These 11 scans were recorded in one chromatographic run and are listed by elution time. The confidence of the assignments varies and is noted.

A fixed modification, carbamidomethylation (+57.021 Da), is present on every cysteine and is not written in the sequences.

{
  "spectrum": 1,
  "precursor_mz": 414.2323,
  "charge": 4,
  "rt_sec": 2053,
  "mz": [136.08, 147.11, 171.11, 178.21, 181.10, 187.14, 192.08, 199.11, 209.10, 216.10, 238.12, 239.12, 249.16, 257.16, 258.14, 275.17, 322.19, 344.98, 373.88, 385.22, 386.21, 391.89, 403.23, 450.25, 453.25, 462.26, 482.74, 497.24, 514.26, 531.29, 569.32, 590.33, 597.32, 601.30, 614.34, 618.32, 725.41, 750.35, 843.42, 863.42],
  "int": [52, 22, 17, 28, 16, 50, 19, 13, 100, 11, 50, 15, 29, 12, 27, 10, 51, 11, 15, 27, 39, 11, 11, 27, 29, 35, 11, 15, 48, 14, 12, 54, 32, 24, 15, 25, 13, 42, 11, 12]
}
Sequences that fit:
#1 AHIQFKPTLSQQQK (99%)
Backbone bonds with an ion: 11 of 13; Stretches of unproven order: A1-H2, P7-T8
Fragment matches: 147.11 -> y1, 275.17 -> y2, 403.23 -> y3, 531.29 -> y4, 618.32 -> y5, 209.10 -> b2, 322.19 -> b3, 450.25 -> b4, 597.32 -> b5, 725.41 -> b6, 462.26 -> b8++, 257.16 -> y2-H2O, 258.14 -> y2-NH3, 385.22 -> y3-H2O, 386.21 -> y3-NH3, 514.26 -> y4-NH3, 601.30 -> y5-NH3, 453.25 -> b8-H2O++, 569.32 -> a5, 171.11 -> PT-CO internal, 181.10 -> PT-H2O internal, 199.11 -> PT internal, 216.10 -> SQ internal

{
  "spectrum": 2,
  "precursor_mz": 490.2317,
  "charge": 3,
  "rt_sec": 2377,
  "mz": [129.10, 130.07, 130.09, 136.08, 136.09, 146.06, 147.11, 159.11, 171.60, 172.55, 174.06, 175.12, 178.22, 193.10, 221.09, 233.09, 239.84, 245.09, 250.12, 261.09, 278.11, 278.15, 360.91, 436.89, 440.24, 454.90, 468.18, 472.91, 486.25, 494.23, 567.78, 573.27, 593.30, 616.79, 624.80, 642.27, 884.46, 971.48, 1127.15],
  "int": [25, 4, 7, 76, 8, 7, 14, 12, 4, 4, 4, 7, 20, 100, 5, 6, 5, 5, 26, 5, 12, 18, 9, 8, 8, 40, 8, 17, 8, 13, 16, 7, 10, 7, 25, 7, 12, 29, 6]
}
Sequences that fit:
#1 GYNYSYKVSEMK (99%)
Backbone bonds with an ion: 8 of 11; Stretches of unproven order: G1-Y2, Y6-K7, S9-E10
Fragment matches: 147.11 -> y1, 278.15 -> y2, 494.23 -> y4, 593.30 -> y5, 884.46 -> y7, 971.48 -> y8, 486.25 -> y8++, 567.78 -> y9++, 624.80 -> y10++, 221.09 -> b2, 129.10 -> y1-H2O, 130.09 -> y1-NH3, 193.10 -> a2, 250.12 -> YN-CO internal, 278.11 -> YN internal, 136.08 -> Y immonium

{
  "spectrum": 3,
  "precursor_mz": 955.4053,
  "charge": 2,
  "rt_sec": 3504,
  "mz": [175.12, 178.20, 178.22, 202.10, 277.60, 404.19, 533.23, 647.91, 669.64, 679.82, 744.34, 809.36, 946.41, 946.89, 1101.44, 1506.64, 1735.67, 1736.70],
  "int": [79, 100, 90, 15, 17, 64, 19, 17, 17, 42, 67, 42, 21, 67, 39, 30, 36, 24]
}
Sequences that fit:
#1 CFDETRYEYLEGGDR (90%)
Backbone bonds with an ion: 6 of 14; Stretches of unproven order: C1-D3, T5-E8, Y9-L10, G12-D14
Fragment matches: 175.12 -> y1, 404.19 -> y4, 533.23 -> y5, 809.36 -> y7, 679.82 -> y11++, 744.34 -> y12++, 1101.44 -> b8, 1506.64 -> b11, 1735.67 -> b14, 946.41 -> parent-H2O++, 946.89 -> parent-NH3++

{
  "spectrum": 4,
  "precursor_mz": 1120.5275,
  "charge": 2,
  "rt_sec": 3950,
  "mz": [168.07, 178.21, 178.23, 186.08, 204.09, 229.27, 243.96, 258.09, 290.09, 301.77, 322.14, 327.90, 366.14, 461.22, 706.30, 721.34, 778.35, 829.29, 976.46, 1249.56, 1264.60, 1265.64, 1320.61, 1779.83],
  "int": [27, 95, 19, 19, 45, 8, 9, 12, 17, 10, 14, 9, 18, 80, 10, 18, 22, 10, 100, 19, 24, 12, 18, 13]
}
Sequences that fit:
#1 GYTLADNGKACIPTGPYPCGK (90%)
Backbone bonds with an ion: 7 of 20; Stretches of unproven order: G1-T3, L4-K9, C11-I12, P13-T14, P16-Y17, P18-K21
Fragment matches: 461.22 -> y4, 721.34 -> y6, 778.35 -> y7, 976.46 -> y9, 1249.56 -> y11, 1320.61 -> y12, 322.14 -> b3, 1264.60 -> b12, 1779.83 -> b17, 258.09 -> PC internal

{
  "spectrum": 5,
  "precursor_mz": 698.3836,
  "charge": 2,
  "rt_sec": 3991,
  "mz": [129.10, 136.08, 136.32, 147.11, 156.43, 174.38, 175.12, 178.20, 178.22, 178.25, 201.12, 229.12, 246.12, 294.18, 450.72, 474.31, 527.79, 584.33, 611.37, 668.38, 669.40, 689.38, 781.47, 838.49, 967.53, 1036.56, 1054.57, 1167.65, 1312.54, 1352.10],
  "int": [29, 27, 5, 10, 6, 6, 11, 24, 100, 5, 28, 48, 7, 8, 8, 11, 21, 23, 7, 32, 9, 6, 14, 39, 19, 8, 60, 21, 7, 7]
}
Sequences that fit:
#1 VEISEGLGHVSLR (99%)
Backbone bonds with an ion: 9 of 12; Stretches of unproven order: V1-E2, V10-L12
Fragment matches: 175.12 -> y1, 474.31 -> y4, 611.37 -> y5, 668.38 -> y6, 781.47 -> y7, 838.49 -> y8, 967.53 -> y9, 1054.57 -> y10, 527.79 -> y10++, 1167.65 -> y11, 584.33 -> y11++, 229.12 -> b2, 1036.56 -> y10-H2O, 201.12 -> a2, 689.38 -> parent-H2O++

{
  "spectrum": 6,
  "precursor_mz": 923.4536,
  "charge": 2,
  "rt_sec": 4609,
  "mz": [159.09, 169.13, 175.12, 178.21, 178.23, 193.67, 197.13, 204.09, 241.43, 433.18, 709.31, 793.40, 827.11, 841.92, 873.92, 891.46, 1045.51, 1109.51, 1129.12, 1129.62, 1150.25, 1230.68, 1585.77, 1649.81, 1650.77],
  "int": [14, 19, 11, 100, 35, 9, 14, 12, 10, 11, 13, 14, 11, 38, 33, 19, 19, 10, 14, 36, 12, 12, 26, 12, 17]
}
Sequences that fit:
#1 VPPEWKALTDMQQM(ox)R (55%)
#2 VPPEWKALTDM(ox)QQMR (35%)
The doubt is over which residue is modified.
Fragment matches (first sequence): 175.12 -> y1, 709.31 -> y5, 1109.51 -> y9, 873.92 -> y14++, 197.13 -> b2, 1045.51 -> y9-CH4SO, 841.92 -> y14-CH4SO++, 169.13 -> a2, 891.46 -> parent-CH4SO++, 159.09 -> W immonium

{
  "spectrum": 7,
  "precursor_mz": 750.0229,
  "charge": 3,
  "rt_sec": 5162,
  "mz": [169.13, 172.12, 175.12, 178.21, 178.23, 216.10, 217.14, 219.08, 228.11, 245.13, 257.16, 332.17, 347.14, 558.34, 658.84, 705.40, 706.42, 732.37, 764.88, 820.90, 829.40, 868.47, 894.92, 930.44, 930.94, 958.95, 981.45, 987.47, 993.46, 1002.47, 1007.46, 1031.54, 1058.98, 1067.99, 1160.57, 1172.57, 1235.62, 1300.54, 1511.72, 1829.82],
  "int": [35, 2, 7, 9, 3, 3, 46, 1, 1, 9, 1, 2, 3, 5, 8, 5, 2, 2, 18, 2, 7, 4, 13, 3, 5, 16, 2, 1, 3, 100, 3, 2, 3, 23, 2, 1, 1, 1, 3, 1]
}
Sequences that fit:
#1 IMSGAMEPDREYYFGQVVR (99%)
Backbone bonds with an ion: 14 of 18; Stretches of unproven order: P8-D9, G15-V18
Fragment matches: 175.12 -> y1, 558.34 -> y5, 705.40 -> y6, 868.47 -> y7, 1031.54 -> y8, 1160.57 -> y9, 658.84 -> y10++, 764.88 -> y12++, 829.40 -> y13++, 894.92 -> y14++, 930.44 -> y15++, 958.95 -> y16++, 1002.47 -> y17++, 1067.99 -> y18++, 245.13 -> b2, 332.17 -> b3, 257.16 -> y2-NH3, 1511.72 -> y12-NH3, 993.46 -> y17-H2O++, 1058.98 -> y18-H2O++, 217.14 -> a2, 216.10 -> SGA internal, 219.08 -> MS internal, 347.14 -> MSGA internal, 930.94 -> y15++ iso1

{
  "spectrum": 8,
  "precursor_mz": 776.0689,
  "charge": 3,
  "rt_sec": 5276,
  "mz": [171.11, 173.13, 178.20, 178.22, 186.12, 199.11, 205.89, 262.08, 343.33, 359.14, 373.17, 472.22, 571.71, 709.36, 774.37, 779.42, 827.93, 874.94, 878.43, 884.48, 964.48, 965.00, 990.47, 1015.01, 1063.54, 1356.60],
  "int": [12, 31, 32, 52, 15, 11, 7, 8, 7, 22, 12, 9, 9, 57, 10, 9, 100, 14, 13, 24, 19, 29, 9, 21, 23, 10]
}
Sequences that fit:
#1 SLPTCLPECGQPSRSLPSLVK (90%)
Backbone bonds with an ion: 6 of 20; Stretches of unproven order: S1-L2, E8-K21
Fragment matches: 779.42 -> y14++, 827.93 -> y15++, 884.48 -> y16++, 964.48 -> y17++, 1015.01 -> y18++, 1063.54 -> y19++, 709.36 -> y19+++, 173.13 -> a2, 171.11 -> PT-CO internal, 199.11 -> PT internal, 262.08 -> TC internal, 359.14 -> PTC internal, 472.22 -> LPTC internal

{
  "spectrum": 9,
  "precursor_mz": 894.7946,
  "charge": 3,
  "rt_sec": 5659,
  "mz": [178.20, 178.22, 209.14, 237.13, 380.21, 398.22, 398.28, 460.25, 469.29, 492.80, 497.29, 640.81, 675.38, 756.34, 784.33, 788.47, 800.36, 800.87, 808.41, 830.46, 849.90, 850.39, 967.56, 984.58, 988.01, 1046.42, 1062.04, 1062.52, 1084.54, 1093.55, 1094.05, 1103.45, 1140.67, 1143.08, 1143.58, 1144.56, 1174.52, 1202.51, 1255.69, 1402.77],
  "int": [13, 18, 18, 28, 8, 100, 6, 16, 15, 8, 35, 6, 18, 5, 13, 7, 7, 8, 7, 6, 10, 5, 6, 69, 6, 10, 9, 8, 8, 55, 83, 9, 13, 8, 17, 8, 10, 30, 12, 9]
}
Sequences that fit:
#1 FLHVPDTFEGHFDGVPVISKGQQK (90%)
Backbone bonds with an ion: 10 of 23; Stretches of unproven order: F1-H3, P5-H11, P16-V17, S19-K20, G21-K24
Fragment matches: 460.25 -> y4, 675.38 -> y6, 788.47 -> y7, 984.58 -> y9, 492.80 -> y9++, 1140.67 -> y11, 1255.69 -> y12, 1402.77 -> y13, 1093.55 -> y20++, 1143.08 -> y21++, 398.22 -> b3, 497.29 -> b4, 640.81 -> b11++, 800.36 -> b14++, 849.90 -> b15++, 967.56 -> y9-NH3, 1084.54 -> y20-H2O++, 380.21 -> b3-H2O, 469.29 -> a4, 209.14 -> HV-CO internal, 237.13 -> HV internal, 800.87 -> b14++ iso1, 1094.05 -> y20++ iso1, 1143.58 -> y21++ iso1

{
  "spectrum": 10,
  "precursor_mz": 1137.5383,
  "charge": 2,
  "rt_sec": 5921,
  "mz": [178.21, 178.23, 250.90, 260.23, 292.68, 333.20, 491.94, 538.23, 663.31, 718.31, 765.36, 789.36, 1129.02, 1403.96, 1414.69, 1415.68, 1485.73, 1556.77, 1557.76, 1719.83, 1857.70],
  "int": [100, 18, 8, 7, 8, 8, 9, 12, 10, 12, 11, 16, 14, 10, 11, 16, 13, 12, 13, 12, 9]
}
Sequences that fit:
#1 (pyro)-QSNNKYAASSYLSLTSDQWK (90%)
Backbone bonds with an ion: 6 of 19; Stretches of unproven order: Q1-K5, S9-T15, S16-Q18, W19-K20
Fragment matches: 333.20 -> y2, 663.31 -> y5, 1414.69 -> y12, 1485.73 -> y13, 1556.77 -> y14, 1719.83 -> y15, 718.31 -> b6, 789.36 -> b7, 538.23 -> b5-NH3, 1129.02 -> parent-NH3++, 1557.76 -> y14 iso1

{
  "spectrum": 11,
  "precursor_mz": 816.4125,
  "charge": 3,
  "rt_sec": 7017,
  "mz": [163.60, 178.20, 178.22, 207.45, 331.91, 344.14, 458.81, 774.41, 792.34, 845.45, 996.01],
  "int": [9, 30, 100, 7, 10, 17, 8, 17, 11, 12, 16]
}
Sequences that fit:
#1 IDDIWNLDVKENFAGEATLQR (60%)
#2 none of these (40%)
Fragment matches: 774.41 -> y7, 845.45 -> y8, 996.01 -> y17++, 344.14 -> b3

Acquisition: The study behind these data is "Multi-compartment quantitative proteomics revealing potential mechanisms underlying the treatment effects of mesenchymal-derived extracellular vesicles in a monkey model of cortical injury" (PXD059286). This one is from Macaca mulatta. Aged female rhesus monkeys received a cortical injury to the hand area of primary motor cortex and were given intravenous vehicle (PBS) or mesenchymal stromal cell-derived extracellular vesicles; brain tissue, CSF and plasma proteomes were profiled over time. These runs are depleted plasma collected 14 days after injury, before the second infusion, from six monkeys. Sample details: material: depleted plasma; health: cortical injury of primary motor cortex; time: 14 days after injury (before second infusion). The digest was prepared with trypsin. Acquisition details: instrument Orbitrap Fusion Lumos, fragmentation HCD.